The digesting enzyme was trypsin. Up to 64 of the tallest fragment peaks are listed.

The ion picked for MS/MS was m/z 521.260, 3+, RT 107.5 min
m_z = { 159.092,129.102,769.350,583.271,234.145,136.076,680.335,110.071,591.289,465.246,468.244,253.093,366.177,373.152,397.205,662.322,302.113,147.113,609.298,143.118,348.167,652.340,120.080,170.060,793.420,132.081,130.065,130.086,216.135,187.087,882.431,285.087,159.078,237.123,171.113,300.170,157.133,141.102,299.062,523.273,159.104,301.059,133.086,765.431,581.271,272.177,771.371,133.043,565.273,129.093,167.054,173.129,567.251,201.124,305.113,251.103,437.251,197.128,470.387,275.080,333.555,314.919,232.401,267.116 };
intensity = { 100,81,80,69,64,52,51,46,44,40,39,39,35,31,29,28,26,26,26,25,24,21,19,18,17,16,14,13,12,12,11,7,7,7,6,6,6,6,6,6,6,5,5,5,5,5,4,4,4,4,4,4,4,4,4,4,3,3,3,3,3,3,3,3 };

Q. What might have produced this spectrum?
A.
  HDLVGSALWDAYSK: confident

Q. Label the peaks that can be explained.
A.
mz,ion
110.071,H immonium
129.102,y1-H2O
130.086,y1-NH3
136.076,Y immonium
147.113,y1
159.092,W immonium
216.135,y2-H2O
234.145,y2
251.103,internal-YS
253.093,b2
272.177,internal-LW-CO
300.170,internal-LW
302.113,internal-WD
348.167,b3-H2O
366.177,b3
373.152,internal-WDA
397.205,y3
437.251,a4
465.246,b4
468.244,y4
583.271,y5
591.289,b6-H2O
609.298,b6
652.340,a7
662.322,b7-H2O
680.335,b7
769.350,y6
793.420,b8
882.431,y7